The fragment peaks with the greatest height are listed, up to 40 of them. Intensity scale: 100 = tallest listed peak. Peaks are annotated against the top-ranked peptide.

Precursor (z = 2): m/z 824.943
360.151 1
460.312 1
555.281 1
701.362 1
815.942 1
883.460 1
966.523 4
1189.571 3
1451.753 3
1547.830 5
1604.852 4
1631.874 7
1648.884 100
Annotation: {"460.312": "y4", "966.523": "y8", "1547.830": "y13", "555.281": "b5", "1189.571": "b10", "701.362": "b12^2+ +IV", "815.942": "parent-H2O^2+", "1648.884": "parent"}
Proposed sequence: TPIENKFETEIVTK
P(correct): 0.90
PTMs: none
Formula: C74H121N17O25
Theoretical neutral mass: 1647.8720 Da
Bond coverage: 5 of 13
Source protein: Microbial-type PARG catalytic domain-containing protein (Fjoh_0754, A5FLY2)
Order not fixed by the main ion series: P2-N5, F7-E10, I11-V12, T13-K14

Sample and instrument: The sample material stems from Flavobacterium johnsoniae. Cleaved with trypsin. The data come from timsTOF Pro.